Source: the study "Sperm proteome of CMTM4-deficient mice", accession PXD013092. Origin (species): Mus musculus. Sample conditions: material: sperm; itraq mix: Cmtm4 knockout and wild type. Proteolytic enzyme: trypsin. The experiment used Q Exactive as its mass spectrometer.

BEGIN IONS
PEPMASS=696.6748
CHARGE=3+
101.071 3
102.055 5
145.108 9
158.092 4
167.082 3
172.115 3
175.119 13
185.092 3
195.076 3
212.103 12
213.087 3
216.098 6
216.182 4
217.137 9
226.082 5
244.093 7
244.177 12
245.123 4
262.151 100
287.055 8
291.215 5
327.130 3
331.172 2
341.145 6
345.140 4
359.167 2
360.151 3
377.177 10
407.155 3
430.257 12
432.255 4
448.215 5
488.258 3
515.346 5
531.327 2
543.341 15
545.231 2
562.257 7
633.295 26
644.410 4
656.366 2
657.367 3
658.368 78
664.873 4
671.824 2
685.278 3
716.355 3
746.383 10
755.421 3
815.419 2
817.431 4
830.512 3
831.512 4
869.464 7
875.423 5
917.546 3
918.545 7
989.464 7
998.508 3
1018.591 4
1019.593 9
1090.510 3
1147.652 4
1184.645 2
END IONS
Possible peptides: {"(itraq4)-VWLDPNETNEIANAN(deam)SR": "99%"}
Modifications: an iTRAQ 4-plex tag on the N-terminus and deamidation on N15; Elemental formula: C86[13C]3H138N25[15N]O32; Error: -0.8 ppm; Bonds covered: 16 of 16; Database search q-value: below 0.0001; Observed mass: 2087.003 Da; Stretches of unproven order: none
Peak assignments:
102.055	imm E
145.108	tag ion
158.092	y1-NH3
175.119	y1
185.092	internal DP-CO
212.103	internal PN
213.087	internal DP
216.098	y4-NH3 2+
216.182	a1
226.082	internal NE-H2O
244.093	internal NE
244.177	b1
245.123	y2-NH3
262.151	y2
327.130	internal DPN
341.145	internal PNE
345.140	internal NET
359.167	y3-H2O
360.151	y3-NH3
377.177	y3
430.257	b2
448.215	y4
515.346	a3
543.341	b3
545.231	y5-NH3
562.257	y5
633.295	y6
658.368	b4
685.278	internal PNETNE
746.383	y7
755.421	b5
869.464	b6
875.423	y8
989.464	y9
998.508	b7
1090.510	y10